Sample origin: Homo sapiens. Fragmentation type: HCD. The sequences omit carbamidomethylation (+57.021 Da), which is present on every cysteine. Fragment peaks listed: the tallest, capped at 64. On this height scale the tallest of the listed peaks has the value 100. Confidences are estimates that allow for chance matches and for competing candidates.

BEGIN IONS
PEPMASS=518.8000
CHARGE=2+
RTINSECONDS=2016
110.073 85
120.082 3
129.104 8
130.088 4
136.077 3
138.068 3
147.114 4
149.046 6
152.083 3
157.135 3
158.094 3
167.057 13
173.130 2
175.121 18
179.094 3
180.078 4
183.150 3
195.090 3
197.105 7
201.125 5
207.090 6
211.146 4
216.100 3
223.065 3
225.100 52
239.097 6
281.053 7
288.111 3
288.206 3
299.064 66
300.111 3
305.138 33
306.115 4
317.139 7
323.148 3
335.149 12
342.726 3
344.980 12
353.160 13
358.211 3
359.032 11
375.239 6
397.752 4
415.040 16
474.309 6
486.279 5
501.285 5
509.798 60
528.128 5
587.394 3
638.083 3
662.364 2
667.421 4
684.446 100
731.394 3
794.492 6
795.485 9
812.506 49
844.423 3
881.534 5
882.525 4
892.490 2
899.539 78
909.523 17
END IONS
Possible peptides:
1) HSQPIVSIR: firm
Elemental formula: C45H77N15O13; Monoisotopic mass: 1035.5825 Da; Mass error: +2.8 ppm; Precursor neutral mass: 1035.585 Da; Stretches of unproven order: none
Fragment annotation:
110.07 → immonium H
158.09 → y1-NH3
173.13 → internal-SI-CO
175.12 → y1
183.15 → internal-PI-CO
197.11 → a2
201.13 → internal-SI
207.09 → b2-H2O
211.15 → internal-PI
216.10 → internal-SQ
225.10 → b2
288.21 → y2
335.15 → b3-H2O
342.73 → y6²⁺
353.16 → b3
358.21 → y3-NH3
375.24 → y3
397.75 → y7-H2O²⁺
474.31 → y4
509.80 → p-H2O²⁺
587.39 → y5
662.36 → b6
667.42 → y6-NH3
684.45 → y6
731.39 → b7-H2O
794.49 → y7-H2O
795.49 → y7-NH3
812.51 → y7
881.53 → y8-H2O
899.54 → y8